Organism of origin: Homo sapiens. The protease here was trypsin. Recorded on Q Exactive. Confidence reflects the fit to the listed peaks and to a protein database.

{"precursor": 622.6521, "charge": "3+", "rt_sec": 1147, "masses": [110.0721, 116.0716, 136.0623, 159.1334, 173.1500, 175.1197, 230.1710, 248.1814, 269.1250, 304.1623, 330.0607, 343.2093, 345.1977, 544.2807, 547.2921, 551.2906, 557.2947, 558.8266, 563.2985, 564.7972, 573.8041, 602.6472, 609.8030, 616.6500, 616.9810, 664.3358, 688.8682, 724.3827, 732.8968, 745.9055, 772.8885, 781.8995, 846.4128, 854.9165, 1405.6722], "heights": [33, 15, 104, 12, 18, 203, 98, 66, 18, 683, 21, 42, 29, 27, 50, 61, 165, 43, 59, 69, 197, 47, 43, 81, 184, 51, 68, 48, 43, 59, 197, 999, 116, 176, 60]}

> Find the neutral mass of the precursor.
Computed: 1864.934 Da. Method: (m/z − 1.00728) × 3.

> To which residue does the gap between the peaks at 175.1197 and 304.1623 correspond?
A gap of 129.0426 fits glutamate (E), residue mass 129.0426.

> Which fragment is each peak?
175.1197	y1
304.1623	y2
345.1977	b1
558.8266	b5(2+)
688.8682	b7(2+)
724.3827	b8(2+)
781.8995	b9(2+)
846.4128	b10(2+)
609.8030	y8-H2O(2+)
772.8885	b9-H2O(2+)
616.6500	p-H2O(3+)
616.9810	p-NH3(3+)
230.1710	whole tag

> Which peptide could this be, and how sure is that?
(tmt)-DREK(tmt)EMEADER (prob. 98%)

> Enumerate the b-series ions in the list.
b1, b5, b7, b8, b9 and b10.

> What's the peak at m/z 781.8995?
The annotation at m/z 781.8995 is b9(2+), which stands for the first 9 residues (DREKEMEAD), charge 2+.

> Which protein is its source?
RNA-binding protein 25 (RBM25, P49756), residues 524 to 534.